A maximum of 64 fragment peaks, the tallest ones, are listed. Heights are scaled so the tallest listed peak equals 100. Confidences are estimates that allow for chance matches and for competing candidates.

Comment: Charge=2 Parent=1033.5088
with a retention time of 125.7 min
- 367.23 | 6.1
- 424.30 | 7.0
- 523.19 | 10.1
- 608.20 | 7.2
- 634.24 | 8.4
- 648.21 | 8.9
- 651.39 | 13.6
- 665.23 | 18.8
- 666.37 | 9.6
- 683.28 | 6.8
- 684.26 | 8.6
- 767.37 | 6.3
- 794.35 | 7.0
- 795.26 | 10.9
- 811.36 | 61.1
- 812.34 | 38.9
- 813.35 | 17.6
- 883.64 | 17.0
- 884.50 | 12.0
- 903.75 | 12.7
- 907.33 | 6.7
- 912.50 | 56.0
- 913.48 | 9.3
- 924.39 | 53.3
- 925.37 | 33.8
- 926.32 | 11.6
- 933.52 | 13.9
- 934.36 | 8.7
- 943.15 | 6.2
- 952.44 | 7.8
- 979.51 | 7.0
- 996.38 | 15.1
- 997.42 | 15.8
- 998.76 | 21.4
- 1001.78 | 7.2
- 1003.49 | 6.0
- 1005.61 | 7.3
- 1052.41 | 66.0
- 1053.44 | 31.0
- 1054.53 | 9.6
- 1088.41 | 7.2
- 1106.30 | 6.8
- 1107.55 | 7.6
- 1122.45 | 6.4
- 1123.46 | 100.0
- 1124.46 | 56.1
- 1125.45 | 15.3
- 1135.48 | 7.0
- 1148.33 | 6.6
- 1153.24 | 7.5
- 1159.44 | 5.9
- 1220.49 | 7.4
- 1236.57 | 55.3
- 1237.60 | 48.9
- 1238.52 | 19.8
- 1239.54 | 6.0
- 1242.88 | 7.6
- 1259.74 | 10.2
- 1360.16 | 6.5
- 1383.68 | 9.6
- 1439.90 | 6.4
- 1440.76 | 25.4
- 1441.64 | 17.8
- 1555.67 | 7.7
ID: EIGPNDGFLAQLC(cam)QLNDR(+6) (99%)
Precursor mass error: +1.8 ppm
Matched intensity: 69%
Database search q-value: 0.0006
Observed mass: 2065.003 Da
Residues the ladder does not order: E1-I2, G3-N5, L15-R18
Peak assignments:
y4	523.19
y5	651.39
y6	811.36
y7	924.39
y8	1052.41
y9	1123.46
y10	1236.57
y11	1383.68
y12	1440.76
y13	1555.67
y16++	912.50
b7	683.28
y5-NH3	634.24
y6-NH3	794.35
y7-NH3	907.33
b6-H2O	608.20
b7-H2O	665.23
b10-H2O	996.38
b10-NH3	997.42
b7-H2O iso1	666.37
y6 iso1	812.34
y7 iso1	925.37
y8 iso1	1053.44
y9 iso1	1124.46
y10 iso1	1237.60
y12 iso1	1441.64

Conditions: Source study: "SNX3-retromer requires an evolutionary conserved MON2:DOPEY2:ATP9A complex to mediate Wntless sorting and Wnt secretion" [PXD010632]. Origin (species): Homo sapiens. SILAC-labelled (light/medium/heavy) RPE-1 cells lysed in NP40 buffer; GFP nanotrap immunoisolation; pooled beads eluted in LDS buffer; SDS-PAGE separation; LC-MS/MS on LTQ Orbitrap Velos. The sample: strain: RPE-1; material: cell lysate; extract: GFP nanotrap immunoprecipitation; silac channels: GFP (light), GFP-SNX3 (medium), GFP-SNX12 (heavy). Enzyme used for proteolysis: trypsin. Data were collected with CID fragmentation on LTQ Orbitrap Velos. Fragments were measured at unit resolution, so match them within 0.5 m/z.